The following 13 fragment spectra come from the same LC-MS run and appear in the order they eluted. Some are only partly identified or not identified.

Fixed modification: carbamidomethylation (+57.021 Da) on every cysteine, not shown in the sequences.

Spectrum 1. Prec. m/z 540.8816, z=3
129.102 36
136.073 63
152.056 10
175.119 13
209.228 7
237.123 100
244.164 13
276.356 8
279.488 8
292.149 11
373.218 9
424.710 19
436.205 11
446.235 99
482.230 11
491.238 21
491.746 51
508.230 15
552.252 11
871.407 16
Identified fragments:
mz,ion
136.073,immonium Y
175.119,y1
237.123,a2
292.149,y5^2
436.205,y9^2
446.235,y4
508.230,y11^2
871.407,y9
Best candidate: TYS(ph)SSGSSGGSHPSSR
P(correct): 30%
Other contenders: T(ph)YSSSGSSGGSHPSSR [25%]; TYSS(ph)SGSSGGSHPSSR [20%]; TY(ph)SSSGSSGGSHPSSR [10%]; none of these [15%]
Localization is not certain.
Precursor neutral mass: 1619.623 Da

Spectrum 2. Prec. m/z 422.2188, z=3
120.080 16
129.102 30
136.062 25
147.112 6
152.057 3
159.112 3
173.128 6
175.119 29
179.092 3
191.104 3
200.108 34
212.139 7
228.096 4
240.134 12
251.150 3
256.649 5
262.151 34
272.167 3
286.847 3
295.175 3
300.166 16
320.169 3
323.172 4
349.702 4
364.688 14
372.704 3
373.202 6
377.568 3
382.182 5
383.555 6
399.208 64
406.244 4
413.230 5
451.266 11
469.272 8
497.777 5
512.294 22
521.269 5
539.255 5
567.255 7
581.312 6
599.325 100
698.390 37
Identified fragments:
mz,ion
175.119,y1
191.104,y3-H2O^2
200.108,y3^2
212.139,b2-H3PO4
251.150,LH internal
256.649,y4^2
262.151,y2
300.166,y5^2
349.702,y6^2
382.182,y3-NH3
399.208,y3
406.244,y7^2
469.272,b5-H3PO4
512.294,y4
539.255,a5
567.255,b5
581.312,y5-H2O
599.325,y5
698.390,y6
Best candidate: KT(ph)SGLVSLHSR
P(correct): 65%
Other contenders: KTS(ph)GLVSLHSR [30%]
Localization is not certain.
Precursor neutral mass: 1263.635 Da

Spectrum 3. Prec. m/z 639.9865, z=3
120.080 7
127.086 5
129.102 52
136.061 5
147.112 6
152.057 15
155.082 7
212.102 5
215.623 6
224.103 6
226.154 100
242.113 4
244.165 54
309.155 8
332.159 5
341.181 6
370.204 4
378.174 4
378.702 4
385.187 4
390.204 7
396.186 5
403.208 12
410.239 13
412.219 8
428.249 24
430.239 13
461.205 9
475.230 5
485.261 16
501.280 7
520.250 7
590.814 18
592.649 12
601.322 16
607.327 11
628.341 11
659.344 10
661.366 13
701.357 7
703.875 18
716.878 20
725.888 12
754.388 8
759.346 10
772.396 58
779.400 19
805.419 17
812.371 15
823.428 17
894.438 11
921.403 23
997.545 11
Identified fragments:
mz,ion
120.080,immonium F
129.102,y1-H2O
147.112,y1
224.103,b3-H2O
226.154,y2-H2O
242.113,b3
244.165,y2
332.159,PFS internal
370.204,b4
410.239,y4-H2O
412.219,y8-H3PO4^2
428.249,y4
461.205,y8^2
607.327,p-H3PO4^3
628.341,PKPFSA internal
701.357,b7
725.888,y14-H3PO4^2
754.388,b8-H2O
772.396,b8
823.428,y8-H3PO4
921.403,y8
997.545,b10
Best candidate: SGPKPFSAPKPQTS(ph)PSPK
P(correct): 80%
Other contenders: SGPKPFSAPKPQT(ph)SPSPK [10%]
Localization is not certain.
Precursor neutral mass: 1916.938 Da

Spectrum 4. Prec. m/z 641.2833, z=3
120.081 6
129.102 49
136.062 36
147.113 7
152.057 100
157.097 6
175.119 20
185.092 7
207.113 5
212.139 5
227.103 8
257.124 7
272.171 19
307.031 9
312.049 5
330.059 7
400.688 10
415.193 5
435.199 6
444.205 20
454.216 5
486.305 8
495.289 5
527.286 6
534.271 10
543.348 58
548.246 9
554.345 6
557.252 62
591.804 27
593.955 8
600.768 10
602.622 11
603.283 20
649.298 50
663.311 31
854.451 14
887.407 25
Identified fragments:
mz,ion
175.119,y1
212.139,b2-H2O
400.688,y6^2
435.199,y3
444.205,y7^2
527.286,b5-H3PO4
534.271,y4
548.246,y9-H2O^2
557.252,y9^2
600.768,y10^2
649.298,y11^2
663.311,y5
887.407,y7
Best candidate: KTS(ph)IDPSPESHEVMER
P(correct): 65%
Other contenders: KT(ph)SIDPSPESHEVMER [35%]
Localization is not certain.
Precursor neutral mass: 1920.828 Da

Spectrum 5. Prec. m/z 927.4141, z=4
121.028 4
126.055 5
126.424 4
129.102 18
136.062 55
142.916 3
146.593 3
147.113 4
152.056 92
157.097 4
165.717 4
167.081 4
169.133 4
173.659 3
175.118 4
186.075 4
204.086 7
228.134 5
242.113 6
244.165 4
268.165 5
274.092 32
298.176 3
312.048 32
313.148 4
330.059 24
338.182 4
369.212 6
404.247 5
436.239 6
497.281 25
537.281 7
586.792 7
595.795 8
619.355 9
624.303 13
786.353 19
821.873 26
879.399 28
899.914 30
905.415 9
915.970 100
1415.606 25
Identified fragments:
mz,ion
129.102,y1-H2O
147.113,y1
436.239,y4
595.795,b13-H3PO4^2
786.353,y15^2
821.873,y16^2
899.914,y18^2
1415.606,y13
Best candidate: EAGSGPARQS(ph)PVAMETASTGVAGVSSAM(ox)DHTFSTTSK
P(correct): 50%
Other contenders: EAGS(ph)GPARQSPVAMETASTGVAGVSSAM(ox)DHTFSTTSK [10%]; none of these [40%]
Localization is not certain.
Precursor neutral mass: 3705.627 Da

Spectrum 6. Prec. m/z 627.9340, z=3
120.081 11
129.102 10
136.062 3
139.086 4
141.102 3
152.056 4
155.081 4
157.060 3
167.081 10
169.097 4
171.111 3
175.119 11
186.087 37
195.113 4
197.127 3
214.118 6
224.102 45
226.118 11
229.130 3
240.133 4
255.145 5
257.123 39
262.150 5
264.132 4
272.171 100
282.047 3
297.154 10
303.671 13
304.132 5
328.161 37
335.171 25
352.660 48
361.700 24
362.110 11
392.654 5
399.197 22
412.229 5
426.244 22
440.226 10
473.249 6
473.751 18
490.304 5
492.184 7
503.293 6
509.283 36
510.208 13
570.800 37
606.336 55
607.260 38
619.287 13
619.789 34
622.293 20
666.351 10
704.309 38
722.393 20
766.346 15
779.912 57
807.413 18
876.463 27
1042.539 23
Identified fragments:
mz,ion
175.119,y1
255.145,y2-NH3
272.171,y2
282.047,b2
303.671,y6-H3PO4^2
304.132,y5^2
352.660,y6^2
412.229,y4-H3PO4
509.283,y5-H3PO4
510.208,y4
606.336,y6-H3PO4
607.260,y5
622.293,b6-H3PO4
704.309,y6
766.346,b8-H3PO4
807.413,y8-H3PO4
Best candidate: NS(ph)PNNISGISNPPGT(ph)PR
P(correct): 95%
Other contenders: none
Monoisotopic mass: 1880.7819 Da; Intensity explained: 40%; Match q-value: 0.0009; Precursor neutral mass: 1880.780 Da

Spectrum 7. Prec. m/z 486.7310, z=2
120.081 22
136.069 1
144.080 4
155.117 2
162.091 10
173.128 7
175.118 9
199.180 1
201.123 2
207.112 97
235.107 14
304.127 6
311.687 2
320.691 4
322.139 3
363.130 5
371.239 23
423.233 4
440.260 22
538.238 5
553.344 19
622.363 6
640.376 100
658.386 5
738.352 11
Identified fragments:
mz,ion
120.081,immonium F
173.128,SI-CO internal
175.118,y1
201.123,SI internal
207.112,a2
235.107,b2
304.127,b3-H2O
320.691,y6-H3PO4^2
322.139,b3
371.239,y3
440.260,y4-H3PO4
538.238,y4
553.344,y5-H3PO4
640.376,y6-H3PO4
738.352,y6
Best candidate: SFSIS(ph)PVR
P(correct): 99%
Other contenders: none
Monoisotopic mass: 971.4477 Da; Intensity explained: 89%; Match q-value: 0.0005; Precursor neutral mass: 971.447 Da

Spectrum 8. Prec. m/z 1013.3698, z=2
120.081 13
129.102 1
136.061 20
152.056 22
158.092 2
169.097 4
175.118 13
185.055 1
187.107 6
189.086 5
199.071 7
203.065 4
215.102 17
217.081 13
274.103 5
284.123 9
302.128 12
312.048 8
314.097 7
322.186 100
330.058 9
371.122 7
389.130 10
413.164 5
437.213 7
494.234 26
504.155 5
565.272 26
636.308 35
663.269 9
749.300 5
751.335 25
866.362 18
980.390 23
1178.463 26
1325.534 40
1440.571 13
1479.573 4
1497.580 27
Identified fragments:
mz,ion
120.081,immonium F
158.092,y1-NH3
175.118,y1
185.055,DS-H2O internal
187.107,a2
189.086,SE-CO internal
199.071,SE-H2O internal
203.065,DS internal
215.102,b2
217.081,SE internal
274.103,SEG internal
284.123,b3-H2O
322.186,y2
389.130,DSEG internal
413.164,b4-H2O
437.213,y3
494.234,y4
565.272,y5
636.308,y6
663.269,y12-H3PO4^2
749.300,y14-H3PO4^2
751.335,y7
866.362,y8
1178.463,y11-H3PO4
1325.534,y12-H3PO4
1440.571,y13-H3PO4
1497.580,y14-H3PO4
Best candidate: VDSEGDFS(ph)ENDDAAGDFR
P(correct): 99%
Other contenders: none
Monoisotopic mass: 2024.7273 Da; Intensity explained: 79%; Precursor neutral mass: 2024.725 Da

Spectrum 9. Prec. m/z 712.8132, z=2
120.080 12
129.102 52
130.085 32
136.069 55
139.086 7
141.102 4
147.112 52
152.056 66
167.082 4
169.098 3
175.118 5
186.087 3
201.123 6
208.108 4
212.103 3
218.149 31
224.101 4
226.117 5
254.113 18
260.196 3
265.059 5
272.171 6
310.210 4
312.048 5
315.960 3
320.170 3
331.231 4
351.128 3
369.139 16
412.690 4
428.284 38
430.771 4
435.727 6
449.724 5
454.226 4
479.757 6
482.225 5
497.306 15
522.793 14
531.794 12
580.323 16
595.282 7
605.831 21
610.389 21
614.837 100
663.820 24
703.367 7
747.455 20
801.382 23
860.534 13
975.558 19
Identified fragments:
mz,ion
129.102,y1-H2O
130.085,y1-NH3
147.112,y1
167.082,b2-H3PO4
201.123,y2-NH3
218.149,y2
254.113,b3-H3PO4
265.059,b2
331.231,y3
369.139,b4-H3PO4
428.284,y4
430.771,y8-H3PO4^2
479.757,y8^2
482.225,b5-H3PO4
497.306,y5-H3PO4
531.794,y10-H3PO4^2
580.323,y11-H3PO4^2
595.282,y5
610.389,y6-H3PO4
663.820,p-H3PO4^2
747.455,y7-H3PO4
860.534,y8-H3PO4
975.558,y9-H3PO4
Best candidate: S(ph)PSDLHIS(ph)PLAK
P(correct): 99%
Other contenders: none
Monoisotopic mass: 1423.6150 Da; Intensity explained: 52%; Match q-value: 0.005; Precursor neutral mass: 1423.612 Da

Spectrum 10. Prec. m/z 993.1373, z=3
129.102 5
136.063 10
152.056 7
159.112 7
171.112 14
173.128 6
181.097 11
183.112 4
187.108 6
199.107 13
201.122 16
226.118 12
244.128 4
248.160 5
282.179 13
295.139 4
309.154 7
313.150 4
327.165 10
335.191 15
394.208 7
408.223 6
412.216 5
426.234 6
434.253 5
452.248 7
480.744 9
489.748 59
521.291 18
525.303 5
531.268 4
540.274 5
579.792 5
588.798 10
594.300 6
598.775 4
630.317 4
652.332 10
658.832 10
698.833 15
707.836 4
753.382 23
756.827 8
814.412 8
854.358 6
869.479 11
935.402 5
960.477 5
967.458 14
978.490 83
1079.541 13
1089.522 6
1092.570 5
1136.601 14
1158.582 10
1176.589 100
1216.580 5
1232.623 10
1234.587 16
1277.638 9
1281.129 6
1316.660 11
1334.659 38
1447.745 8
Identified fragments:
mz,ion
129.102,y1-H2O
159.112,SV-CO internal
171.112,LG internal
173.128,a2
181.097,PT-H2O internal
183.112,b2-H2O
187.108,SV internal
199.107,PT internal
201.122,b2
226.118,PQ internal
244.128,SVG internal
248.160,y2
282.179,b3-H2O
309.154,TPQ-H2O internal
327.165,TPQ internal
335.191,y3
426.234,b5-H3PO4
480.744,y9-H2O^2
489.748,y9^2
521.291,y5
525.303,b6-H3PO4
531.268,y10-H2O^2
540.274,y10^2
579.792,y11-H2O^2
588.798,y11^2
630.317,y12-H2O^2
652.332,y6
658.832,y13-H2O^2
753.382,y7
756.827,b14-H2O^2
814.412,y16-H2O^2
869.479,b9-H3PO4
960.477,p-H3PO4^3
967.458,b9
978.490,y9
1079.541,y10
1158.582,y11-H2O
1176.589,y11
1234.587,b12-H3PO4
1277.638,y12
1316.660,y13-H2O
1334.659,y13
1447.745,y14
Best candidate: LSVGS(ph)VTSRPST(ph)PTLGTPTPQTMSVSTK
P(correct): 30%
Other contenders: LSVGSVTS(ph)RPST(ph)PTLGTPTPQTMSVSTK [25%]; LSVGSVT(ph)SRPST(ph)PTLGTPTPQTMSVSTK [10%]; LSVGS(ph)VTSRPS(ph)TPTLGTPTPQTMSVSTK [10%]; none of these [25%]
Localization is not certain.
Precursor neutral mass: 2976.390 Da

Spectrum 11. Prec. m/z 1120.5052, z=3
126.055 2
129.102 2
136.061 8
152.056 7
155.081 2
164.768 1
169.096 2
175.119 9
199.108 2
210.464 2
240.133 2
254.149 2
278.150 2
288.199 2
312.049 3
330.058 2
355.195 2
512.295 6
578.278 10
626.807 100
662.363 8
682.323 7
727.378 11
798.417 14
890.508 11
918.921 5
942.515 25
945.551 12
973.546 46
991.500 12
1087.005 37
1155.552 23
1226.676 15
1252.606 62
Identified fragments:
mz,ion
155.081,PG internal
175.119,y1
199.108,PT internal
254.149,PGV internal
278.150,b3-H3PO4
288.199,y2
355.195,PGVT internal
512.295,y4
578.278,y10^2
626.807,y11^2
662.363,b6-H3PO4
682.323,y12-H2O^2
727.378,y6
798.417,y7
918.921,y17-H3PO4^2
973.546,b9-H3PO4
1155.552,y10
1226.676,b12-H3PO4
1252.606,y11
Best candidate: T(ph)PPRDLPTIPGVTS(ph)PSSDEPPMEASQSHLR
P(correct): 45%
Other contenders: T(ph)PPRDLPTIPGVTSPSS(ph)DEPPMEASQSHLR [15%]; T(ph)PPRDLPTIPGVTSPS(ph)SDEPPMEASQSHLR [15%]; TPPRDLPT(ph)IPGVTS(ph)PSSDEPPMEASQSHLR [5%]; none of these [20%]
Localization is not certain.
Precursor neutral mass: 3358.494 Da

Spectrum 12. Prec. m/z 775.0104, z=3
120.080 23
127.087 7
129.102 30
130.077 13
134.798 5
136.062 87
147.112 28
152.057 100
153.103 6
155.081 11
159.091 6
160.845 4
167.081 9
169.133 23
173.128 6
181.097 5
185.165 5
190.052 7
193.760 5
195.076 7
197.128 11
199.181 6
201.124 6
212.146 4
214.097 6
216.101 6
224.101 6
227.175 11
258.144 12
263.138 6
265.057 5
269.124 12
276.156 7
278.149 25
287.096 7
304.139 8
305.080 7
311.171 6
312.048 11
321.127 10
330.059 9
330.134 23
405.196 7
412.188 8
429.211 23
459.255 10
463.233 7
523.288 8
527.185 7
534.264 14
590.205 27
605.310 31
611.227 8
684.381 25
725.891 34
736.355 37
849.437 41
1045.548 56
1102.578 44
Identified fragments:
mz,ion
129.102,y1-H2O
147.112,y1
258.144,y2-H2O
269.124,PGN internal
276.156,y2
405.196,y3
523.288,y9^2
534.264,PPPGNA internal
590.205,b5-H3PO4
605.310,y5
736.355,y6
849.437,y7
1045.548,y9
1102.578,y10
Best candidate: QM(ox)NMS(ph)PPPGNAGPVIMSIEEK
P(correct): 45%
Other contenders: QMNM(ox)S(ph)PPPGNAGPVIMSIEEK [45%]
Localization is not certain.
Precursor neutral mass: 2322.009 Da

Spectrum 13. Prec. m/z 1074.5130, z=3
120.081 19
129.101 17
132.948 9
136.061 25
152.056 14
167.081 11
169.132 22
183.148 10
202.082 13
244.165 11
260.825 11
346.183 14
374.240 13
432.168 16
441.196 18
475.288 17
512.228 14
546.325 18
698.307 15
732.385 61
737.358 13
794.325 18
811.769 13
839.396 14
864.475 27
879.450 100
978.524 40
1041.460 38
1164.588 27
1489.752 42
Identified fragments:
mz,ion
120.081,immonium F
129.101,y1-H2O
202.082,SN internal
374.240,y3
441.196,DPVE internal
475.288,y4
512.228,b10-H2O^2
546.325,y5
732.385,y7
879.450,y8
978.524,y9
1041.460,b10
1164.588,y11
1489.752,y14
Best candidate: KSS(ph)TGSISNVLFSTQDPVEDAVFGEATNLK
P(correct): 20%
Other contenders: KSSTGS(ph)ISNVLFSTQDPVEDAVFGEATNLK [20%]; KS(ph)STGSISNVLFSTQDPVEDAVFGEATNLK [20%]; KSSTGSIS(ph)NVLFSTQDPVEDAVFGEATNLK [20%]; none of these [20%]
Localization is not certain.
Precursor neutral mass: 3220.517 Da

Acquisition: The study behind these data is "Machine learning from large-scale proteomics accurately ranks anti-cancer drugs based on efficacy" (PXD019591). organism=Homo sapiens. Conditions of this sample: material: cancer cell line. Digestion protease: trypsin. The measurements were made on Q Exactive Plus.